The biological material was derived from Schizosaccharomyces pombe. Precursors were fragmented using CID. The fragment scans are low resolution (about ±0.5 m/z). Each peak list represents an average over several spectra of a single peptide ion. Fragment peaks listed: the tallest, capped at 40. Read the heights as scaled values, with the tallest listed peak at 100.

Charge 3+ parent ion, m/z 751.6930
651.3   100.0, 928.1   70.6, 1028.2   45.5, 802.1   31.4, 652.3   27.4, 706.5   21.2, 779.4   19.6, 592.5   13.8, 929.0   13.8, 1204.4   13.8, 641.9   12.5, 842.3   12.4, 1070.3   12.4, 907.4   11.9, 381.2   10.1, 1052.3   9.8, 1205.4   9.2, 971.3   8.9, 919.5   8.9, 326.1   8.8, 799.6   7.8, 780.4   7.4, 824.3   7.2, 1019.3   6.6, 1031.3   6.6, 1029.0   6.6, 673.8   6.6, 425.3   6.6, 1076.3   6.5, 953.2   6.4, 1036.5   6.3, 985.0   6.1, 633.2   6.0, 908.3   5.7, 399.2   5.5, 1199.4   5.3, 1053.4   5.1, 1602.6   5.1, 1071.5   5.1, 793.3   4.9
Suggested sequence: VVSLPC(+57.02)WEVFEQQPESYR, 99%
Mods: carbamidomethylation on C6
Monoisotopic mass: 2252.0572 Da
Matched intensity: 81%
Cleavages seen: 11 of 17
Protein: Probable transketolase (SPBC2G5.05, Q9URM2)
Organism: Schizosaccharomyces pombe
Residues the ladder does not order: S3-L4, P5-C6, P14-E15, S16-R18
Annotated peaks:
651.3   100.0 [y5], 928.1   70.6 [y14++], 1028.2   45.5 [y16++], 802.1   31.4 [b13++], 652.3   27.4 [y5 iso1], 706.5   21.2 [y11++], 779.4   19.6 [y6], 592.5   13.8 [y9++], 929.0   13.8 [?], 1204.4   13.8 [?], 641.9   12.5 [y10++], 842.3   12.4 [b7], 1070.3   12.4 [b9], 907.4   11.9 [y7], 381.2   10.1 [b4-H2O], 1052.3   9.8 [?], 1205.4   9.2 [?], 971.3   8.9 [b8], 919.5   8.9 [?], 326.1   8.8 [y5++], 799.6   7.8 [y12++], 780.4   7.4 [y6 iso1], 824.3   7.2 [b7-H2O], 1019.3   6.6 [?], 1031.3   6.6 [?], 1029.0   6.6 [?], 673.8   6.6 [b11++], 425.3   6.6 [y3], 1076.3   6.5 [?], 953.2   6.4 [?], 1036.5   6.3 [y8], 985.0   6.1 [?], 633.2   6.0 [?], 908.3   5.7 [y7 iso1], 399.2   5.5 [b4], 1199.4   5.3 [b10-H2O], 1053.4   5.1 [?], 1602.6   5.1 [b13], 1071.5   5.1 [b9 iso1], 793.3   4.9 [?]